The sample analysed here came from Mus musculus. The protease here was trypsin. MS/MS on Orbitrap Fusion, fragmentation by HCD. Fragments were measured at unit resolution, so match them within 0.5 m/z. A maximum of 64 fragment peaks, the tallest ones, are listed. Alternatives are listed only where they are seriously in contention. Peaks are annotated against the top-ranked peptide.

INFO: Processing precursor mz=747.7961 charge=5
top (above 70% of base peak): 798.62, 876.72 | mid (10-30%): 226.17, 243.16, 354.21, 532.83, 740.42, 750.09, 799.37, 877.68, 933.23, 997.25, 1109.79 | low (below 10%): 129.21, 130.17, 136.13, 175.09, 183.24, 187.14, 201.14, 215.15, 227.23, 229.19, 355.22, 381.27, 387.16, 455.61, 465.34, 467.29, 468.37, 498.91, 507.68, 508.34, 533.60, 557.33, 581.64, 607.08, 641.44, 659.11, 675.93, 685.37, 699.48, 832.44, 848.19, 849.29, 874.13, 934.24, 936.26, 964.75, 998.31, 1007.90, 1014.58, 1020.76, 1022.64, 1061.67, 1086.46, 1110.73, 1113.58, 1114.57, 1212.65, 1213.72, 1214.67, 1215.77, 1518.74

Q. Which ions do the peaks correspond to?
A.
- 175.09: y1
- 226.17: b2-17
- 243.16: b2
- 465.34: b8^2
- 557.33: b10^2
- 607.08: b11^2
- 699.48: y13^2
- 740.42: y21^3
- 750.09: y14^2
- 798.62: y15^2
- 832.44: b7
- 848.19: y16^2
- 876.72: y17^2
- 933.23: y18^2
- 997.25: y19^2
- 1014.58: a9
- 1109.79: y21^2
- 1113.58: b10
- 1212.65: b11
- 1213.72: b11 13C

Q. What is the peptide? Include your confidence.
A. LEGEFKQPIAVSSMPQQIGVPTSSLTQVVHSAGRR 99%

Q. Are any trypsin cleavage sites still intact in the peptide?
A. Yes; the enzyme missed 2, after K6 and R34.

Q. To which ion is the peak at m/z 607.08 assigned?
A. What appears at m/z 607.08 is b11^2, namely the first 11 residues (LEGEFKQPIAV), charge 2+.

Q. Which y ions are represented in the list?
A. y1, y13, y14, y15, y16, y17, y18, y19 and y21.

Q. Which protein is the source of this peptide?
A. Serine/threonine-protein kinase WNK1 (Wnk1, P83741), residues 1218 to 1252.